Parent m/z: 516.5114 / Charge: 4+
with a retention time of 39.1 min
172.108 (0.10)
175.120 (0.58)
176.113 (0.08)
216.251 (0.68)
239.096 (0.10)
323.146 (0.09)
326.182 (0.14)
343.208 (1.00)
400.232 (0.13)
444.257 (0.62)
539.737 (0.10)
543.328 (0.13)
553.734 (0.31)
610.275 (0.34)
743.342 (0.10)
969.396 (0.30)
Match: GAGHMSQYHHLLTSVTPAR (prob. 90%)
Theoretical neutral mass: 2062.0167 Da
Precursor mass error: -0.1 ppm
Share of listed intensity explained: 75%
Bond coverage: 8 of 18
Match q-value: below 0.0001
Measured neutral mass: 2062.016 Da
Matched peaks: 172.108 is y3++ | 175.120 is y1+ | 323.146 is b4+ | 326.182 is y3-NH3+ | 343.208 is y3+ | 444.257 is y4+ | 543.328 is y5+ | 553.734 is b10++ | 610.275 is b11++ | 969.396 is b9+

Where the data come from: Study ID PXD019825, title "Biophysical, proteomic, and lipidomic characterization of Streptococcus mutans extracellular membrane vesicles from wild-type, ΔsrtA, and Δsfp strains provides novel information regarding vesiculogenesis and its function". The sample under study is from Streptococcus mutans serotype C. The proteins had been digested by trypsin. MS/MS acquired on Q Exactive HF.